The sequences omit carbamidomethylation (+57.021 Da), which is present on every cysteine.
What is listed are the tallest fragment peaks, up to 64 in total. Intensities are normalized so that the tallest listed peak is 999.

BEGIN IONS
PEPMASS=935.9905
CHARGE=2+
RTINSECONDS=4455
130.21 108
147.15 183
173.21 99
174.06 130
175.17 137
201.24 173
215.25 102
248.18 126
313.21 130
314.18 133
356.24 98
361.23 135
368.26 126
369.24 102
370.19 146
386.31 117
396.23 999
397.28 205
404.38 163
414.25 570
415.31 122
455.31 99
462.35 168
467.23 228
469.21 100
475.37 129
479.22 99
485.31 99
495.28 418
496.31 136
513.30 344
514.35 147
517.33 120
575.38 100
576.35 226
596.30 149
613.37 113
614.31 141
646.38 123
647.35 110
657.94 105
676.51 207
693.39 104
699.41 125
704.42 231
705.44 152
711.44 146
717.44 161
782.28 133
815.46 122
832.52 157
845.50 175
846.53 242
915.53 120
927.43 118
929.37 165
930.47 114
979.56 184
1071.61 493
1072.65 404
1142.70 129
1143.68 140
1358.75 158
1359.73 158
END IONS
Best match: (pyro)-QSNTVTDAPQGITLTLTK
Confidence in the match: 0.50
Not ruled out: (pyro)-QSNTVTDAPQGLTLTLTK - 0.50
Assigned peaks, taking the likeliest candidate:
y1: 147.15
y2: 248.18
y3: 361.23
y4: 462.35
y5: 575.38
y6: 676.51
y8: 846.53
y10: 1071.61
y11: 1142.70
y13: 1358.75
b3: 313.21
b4: 414.25
b5: 513.30
b6: 614.31
b4-H2O: 396.23
b5-H2O: 495.28
b6-H2O: 596.30
b8-H2O: 782.28
a5: 485.31
b4 iso1: 415.31
b5 iso1: 514.35
y10 iso1: 1072.65
y13 iso1: 1359.73

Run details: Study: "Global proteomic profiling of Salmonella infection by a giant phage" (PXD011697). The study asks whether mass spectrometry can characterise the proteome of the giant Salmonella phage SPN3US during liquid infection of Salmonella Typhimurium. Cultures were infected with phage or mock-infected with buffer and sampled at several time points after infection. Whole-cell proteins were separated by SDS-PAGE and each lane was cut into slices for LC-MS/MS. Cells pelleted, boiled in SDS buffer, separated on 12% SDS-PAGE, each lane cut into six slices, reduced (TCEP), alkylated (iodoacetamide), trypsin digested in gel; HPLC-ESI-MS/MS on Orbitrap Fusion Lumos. Experimental condition: organism: Salmonella enterica serovar Typhimurium; material: cells; medium: M9CA medium with glucose. The enzyme used for digestion was trypsin. These spectra were measured on Orbitrap Fusion Lumos. Fragment tolerance: 0.5 m/z.